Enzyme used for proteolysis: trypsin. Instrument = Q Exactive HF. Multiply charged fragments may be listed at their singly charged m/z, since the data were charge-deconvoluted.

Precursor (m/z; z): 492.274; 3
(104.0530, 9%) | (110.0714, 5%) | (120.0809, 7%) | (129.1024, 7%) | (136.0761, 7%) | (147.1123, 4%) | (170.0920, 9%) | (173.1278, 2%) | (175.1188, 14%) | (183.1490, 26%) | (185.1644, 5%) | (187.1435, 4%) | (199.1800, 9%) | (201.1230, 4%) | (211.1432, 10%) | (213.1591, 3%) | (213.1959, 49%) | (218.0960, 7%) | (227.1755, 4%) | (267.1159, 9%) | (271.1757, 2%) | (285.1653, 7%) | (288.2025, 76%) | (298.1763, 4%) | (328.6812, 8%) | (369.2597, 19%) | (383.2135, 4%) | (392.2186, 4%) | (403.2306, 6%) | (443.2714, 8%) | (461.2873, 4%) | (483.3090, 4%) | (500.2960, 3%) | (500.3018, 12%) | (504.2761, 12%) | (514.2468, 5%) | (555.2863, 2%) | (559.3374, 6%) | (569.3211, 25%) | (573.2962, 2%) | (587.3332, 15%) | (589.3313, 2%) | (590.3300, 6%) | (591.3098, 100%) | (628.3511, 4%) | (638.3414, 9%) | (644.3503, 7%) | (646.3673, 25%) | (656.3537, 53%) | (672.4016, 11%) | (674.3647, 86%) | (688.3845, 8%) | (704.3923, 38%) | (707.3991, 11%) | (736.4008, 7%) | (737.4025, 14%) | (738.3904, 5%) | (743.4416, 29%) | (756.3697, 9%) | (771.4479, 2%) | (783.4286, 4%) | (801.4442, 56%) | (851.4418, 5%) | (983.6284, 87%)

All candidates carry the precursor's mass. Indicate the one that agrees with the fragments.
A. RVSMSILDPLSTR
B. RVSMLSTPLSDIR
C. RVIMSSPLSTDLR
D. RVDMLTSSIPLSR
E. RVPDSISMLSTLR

It's C: RVIMSSPLSTDLR.

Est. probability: 0.99
Fragment assignments: {"y5": 591.31, "b6": 674.36, "y2": 288.20, "y7": 801.44, "b6-H2O": 656.35, "y6": 704.39, "internal-PL-CO": 183.15, "b5-H2O": 569.32, "a6": 646.37, "b3": 369.26, "b5": 587.33, "y1": 175.12, "y4": 504.28, "b4": 500.30, "internal-PL": 211.14, "Imm-M": 104.05, "b6-H2O²⁺": 328.68, "b2-NH3²⁺": 120.08, "b5-H2O²⁺": 285.17, "y3": 403.23, "a5": 559.34, "internal-PLSTD": 514.25, "internal-VI-CO": 185.16, "y7-H2O": 783.43, "y7-H2O²⁺": 392.22, "internal-SPL": 298.18, "internal-LS": 201.12, "internal-VI": 213.16, "internal-LS-CO": 173.13, "y2-NH3": 271.18, "y5-H2O": 573.30}